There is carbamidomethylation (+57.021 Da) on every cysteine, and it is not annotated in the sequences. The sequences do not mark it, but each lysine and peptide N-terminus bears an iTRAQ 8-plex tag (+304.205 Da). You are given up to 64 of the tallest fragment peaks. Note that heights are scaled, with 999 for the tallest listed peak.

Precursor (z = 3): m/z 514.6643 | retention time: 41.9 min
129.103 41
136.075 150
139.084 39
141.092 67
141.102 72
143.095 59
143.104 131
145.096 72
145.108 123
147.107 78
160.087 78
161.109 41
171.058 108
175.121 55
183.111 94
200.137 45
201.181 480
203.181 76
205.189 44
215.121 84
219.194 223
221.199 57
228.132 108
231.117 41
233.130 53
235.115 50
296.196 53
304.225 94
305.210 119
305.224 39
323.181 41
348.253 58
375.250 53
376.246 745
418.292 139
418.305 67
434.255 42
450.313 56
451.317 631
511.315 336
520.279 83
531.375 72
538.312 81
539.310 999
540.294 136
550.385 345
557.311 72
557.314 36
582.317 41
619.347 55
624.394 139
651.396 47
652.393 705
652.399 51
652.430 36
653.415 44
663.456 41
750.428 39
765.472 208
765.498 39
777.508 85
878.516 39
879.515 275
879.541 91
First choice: AYILNLVK (0.99)
PTMs: only the fixed ones; Chemical formula: C59[13C]14H124N16[15N]2O17; Calculated mass: 1540.9802 Da; Bond coverage: 7 of 7; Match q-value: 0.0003; From protein: T-complex protein 1 subunit delta (Cct4, P80315); Location: 281-288; Taxon: Mus musculus
What each peak is: Imm-Y 136.075, internal LN-CO 200.137, internal LN 228.132, tag ion 305.210, a1+ 348.253, b1+ 376.246, y1+ 451.317, a2+ 511.315, b2+ 539.310, y2+ 550.385, a3+ 624.394, b3+ 652.399, y3+ 663.456, b4+ 765.472, y4+ 777.508, b5+ 879.515

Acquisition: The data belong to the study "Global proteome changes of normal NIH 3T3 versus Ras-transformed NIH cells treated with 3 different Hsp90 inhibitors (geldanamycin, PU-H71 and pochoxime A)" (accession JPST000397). Sample source (organism): Mus musculus. Experimental condition: material: cultured fibroblast cells; time: 24 h treatment; medium: DMEM with 10% fetal bovine serum; mixed in run: normal NIH-3T3 and Ras-transformed NIH-3T3 cells treated with vehicle (DMSO), geldanamycin, PU-H71 or pochoxime A. Protein digestion was performed with trypsin. Analysis was carried out on TripleTOF 5600.